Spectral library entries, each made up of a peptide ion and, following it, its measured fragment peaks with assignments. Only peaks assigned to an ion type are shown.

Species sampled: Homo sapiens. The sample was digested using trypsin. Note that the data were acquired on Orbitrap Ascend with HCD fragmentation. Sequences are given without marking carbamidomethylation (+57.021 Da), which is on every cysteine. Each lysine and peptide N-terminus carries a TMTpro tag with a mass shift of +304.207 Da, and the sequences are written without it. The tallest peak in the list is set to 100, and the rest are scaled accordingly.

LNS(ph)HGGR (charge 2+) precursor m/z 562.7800
175.119 4 y1
426.220 3 y4
426.736 1 b6-H3PO4++
513.792 100 parent-H3PO4++
601.363 2 b3-H3PO4
738.421 1 b4-H3PO4
852.465 1 b6-H3PO4
Estimated confidence: secure

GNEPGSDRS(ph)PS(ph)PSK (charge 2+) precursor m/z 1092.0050
305.214 22 tag ion
451.319 25 y1
476.278 16 b2
577.327 15 a3
605.321 65 b3
635.405 100 y3
801.478 45 y5-H3PO4
899.455 11 y5
961.454 36 b7
1083.496 14 parent-NH3++
1117.557 12 b8
1118.558 14 b8 13C
1124.582 16 y7-H3PO4
1125.581 18 y7-H3PO4 13C
1186.577 67 b9-H3PO4
1187.579 91 b9-H3PO4 13C
1450.618 17 b11-H3PO4
1480.715 11 y11-H3PO4
Estimated confidence: secure

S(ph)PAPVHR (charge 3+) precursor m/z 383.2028
156.593 1 y2++
157.109 2 y1-H2O
158.093 4 y1-NH3
169.134 14 int. PV-CO
175.119 40 y1
197.129 2 int. PV
237.135 4 int. VH
254.653 15 y4++
294.168 3 y2-H2O
295.152 13 y2-NH3
305.215 3 tag ion
312.178 23 y2
334.188 4 int. PVH
394.220 3 y3-NH3
411.247 22 y3
471.290 8 b2-H3PO4
472.214 6 b1
490.289 2 y4-H2O
491.273 8 y4-NH3
508.299 100 y4
542.327 12 b3-H3PO4
579.337 5 y5
612.309 2 a3
640.304 3 b3
Estimated confidence: secure

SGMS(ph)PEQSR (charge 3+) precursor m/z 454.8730
158.093 12 y1-NH3
175.119 23 y1
199.108 6 int. PE-CO
227.103 4 int. PE
245.125 9 y2-NH3
262.151 24 y2
305.214 6 tag ion
308.656 23 y5++
343.167 7 y6-H3PO4++
364.252 5 a1
372.199 7 y3-H2O
373.183 15 y3-NH3
390.210 65 y3
392.247 32 b1
408.687 5 y7-H3PO4++
421.274 5 a2
422.215 45 parent-H3PO4+++
431.258 10 b2-H2O
449.269 91 b2
501.242 44 y4-H2O
502.224 4 y4-NH3
519.253 100 y4
552.315 10 a3
580.311 14 b3
616.306 34 y5
649.331 25 b4-H3PO4
685.328 11 y6-H3PO4
816.368 11 y7-H3PO4
873.389 18 y8-H3PO4
875.427 7 b6-H3PO4
Estimated confidence: secure

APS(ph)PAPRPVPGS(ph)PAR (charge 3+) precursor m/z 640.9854
175.119 49 y1
305.214 7 tag ion
326.182 7 y3-NH3
343.208 79 y3
348.256 9 a1
376.251 46 b1
482.289 7 b7-H3PO4++
508.293 16 y10-H3PO4++
542.326 81 b3-H3PO4
557.282 5 y10++
566.306 10 y6-H3PO4
580.348 8 b9-H3PO4++
592.338 96 y12-H3PO4++
592.839 100 y12-H3PO4++ 13C
608.326 49 parent-H3PO4+++
608.660 77 parent-H3PO4+++ 13C
664.279 6 y6
710.415 13 b5-H3PO4
762.423 24 y8-H3PO4
808.392 5 b5
Estimated confidence: secure

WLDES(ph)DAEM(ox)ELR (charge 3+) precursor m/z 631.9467
175.119 26 y1
288.203 33 y2
417.246 20 y3
463.299 22 a1
491.295 100 b1
500.282 28 y4-CH4SO
564.280 45 y4
604.379 69 b2
629.322 36 y5-CH4SO
693.324 37 y5
700.361 32 y6-CH4SO
719.405 68 b3
764.361 35 y6
Estimated confidence: secure